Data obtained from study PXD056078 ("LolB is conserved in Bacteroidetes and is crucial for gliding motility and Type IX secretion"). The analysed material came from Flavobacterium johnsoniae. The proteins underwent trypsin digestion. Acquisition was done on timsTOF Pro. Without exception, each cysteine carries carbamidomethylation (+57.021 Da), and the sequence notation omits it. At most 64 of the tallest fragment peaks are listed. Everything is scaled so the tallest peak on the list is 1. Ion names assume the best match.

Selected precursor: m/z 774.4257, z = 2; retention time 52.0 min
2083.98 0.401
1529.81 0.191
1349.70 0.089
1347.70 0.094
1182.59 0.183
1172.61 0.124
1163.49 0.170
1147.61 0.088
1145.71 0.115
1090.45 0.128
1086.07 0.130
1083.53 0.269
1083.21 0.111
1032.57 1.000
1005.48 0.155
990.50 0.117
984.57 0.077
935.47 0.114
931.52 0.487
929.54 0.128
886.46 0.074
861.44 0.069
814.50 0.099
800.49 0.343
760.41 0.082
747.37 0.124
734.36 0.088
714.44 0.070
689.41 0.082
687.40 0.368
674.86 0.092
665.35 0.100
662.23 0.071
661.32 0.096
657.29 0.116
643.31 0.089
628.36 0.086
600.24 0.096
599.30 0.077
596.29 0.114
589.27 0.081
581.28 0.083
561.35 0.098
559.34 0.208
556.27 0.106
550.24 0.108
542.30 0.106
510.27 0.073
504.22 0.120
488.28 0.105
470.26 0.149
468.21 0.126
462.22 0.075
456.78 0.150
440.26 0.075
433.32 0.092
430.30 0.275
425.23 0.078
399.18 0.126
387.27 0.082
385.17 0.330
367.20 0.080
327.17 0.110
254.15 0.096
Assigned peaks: 430.30 = y4+ | 559.34 = y5+ | 687.40 = y6+ | 800.49 = y7+ | 931.52 = y8+ | 1032.57 = y9+ | 1347.70 = y12+ | 861.44 = b8+ | 665.35 = y12-H2O++ | 385.17 = b4-H2O+ | 599.30 = b6-H2O+
First choice: SLSDLTMLQEALVK
How sure: very high, 99%
PTMs: none | Calculated mass: 1546.8276 Da | Bond coverage: 7 of 13 | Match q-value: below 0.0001 | Protein match: Alpha-glycosyltransferase-like protein Glycosyltransferase family 4 (Fjoh_0312, A5FN63) | Location: 338-351